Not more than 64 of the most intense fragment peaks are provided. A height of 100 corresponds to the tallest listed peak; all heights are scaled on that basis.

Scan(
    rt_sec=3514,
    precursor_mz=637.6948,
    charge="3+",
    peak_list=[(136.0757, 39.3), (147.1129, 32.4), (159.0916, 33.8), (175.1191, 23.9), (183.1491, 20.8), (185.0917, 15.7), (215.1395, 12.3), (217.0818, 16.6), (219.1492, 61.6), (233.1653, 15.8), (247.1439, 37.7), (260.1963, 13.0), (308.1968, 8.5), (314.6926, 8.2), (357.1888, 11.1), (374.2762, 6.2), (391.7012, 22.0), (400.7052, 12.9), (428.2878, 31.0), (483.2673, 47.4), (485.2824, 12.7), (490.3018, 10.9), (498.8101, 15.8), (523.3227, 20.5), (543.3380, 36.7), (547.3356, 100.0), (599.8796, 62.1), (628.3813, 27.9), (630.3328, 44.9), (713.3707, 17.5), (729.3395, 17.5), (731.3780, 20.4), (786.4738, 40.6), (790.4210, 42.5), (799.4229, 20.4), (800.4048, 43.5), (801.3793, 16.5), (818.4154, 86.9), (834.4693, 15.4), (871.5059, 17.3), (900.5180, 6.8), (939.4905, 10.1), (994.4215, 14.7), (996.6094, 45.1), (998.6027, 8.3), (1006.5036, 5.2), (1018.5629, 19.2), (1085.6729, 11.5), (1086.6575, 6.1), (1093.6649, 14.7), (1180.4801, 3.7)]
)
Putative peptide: RSPAAFTSPPIGTVTPALK
Estimated probability: 0.99
Mods: none; Matched intensity: 53%; Backbone bonds with an ion: 10 of 18; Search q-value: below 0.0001; Taxon: Mus musculus
Peak identities: [(147.1129, "y1"), (185.0917, "internal SP"), (260.1963, "y2"), (308.1968, "internal PPI"), (357.1888, "b7-18^2"), (400.7052, "b8-18^2"), (428.2878, "y4"), (483.2673, "b5"), (490.3018, "y10-17^2"), (498.8101, "y10^2"), (547.3356, "y11^2"), (630.3328, "b6"), (713.3707, "b7-18"), (731.3780, "b7"), (786.4738, "y8"), (790.4210, "a8"), (800.4048, "b8-18"), (801.3793, "b8-17"), (818.4154, "b8"), (834.4693, "y17^2"), (996.6094, "y10"), (1093.6649, "y11")]

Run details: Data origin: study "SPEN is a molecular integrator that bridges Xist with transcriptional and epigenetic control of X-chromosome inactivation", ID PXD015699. The sample material stems from Mus musculus. The sample: material: nuclear extract; extract: GFP-trap immunoprecipitate. Proteolysis: trypsin. Instrument used: Q Exactive HF-X. Fragmentation used: HCD.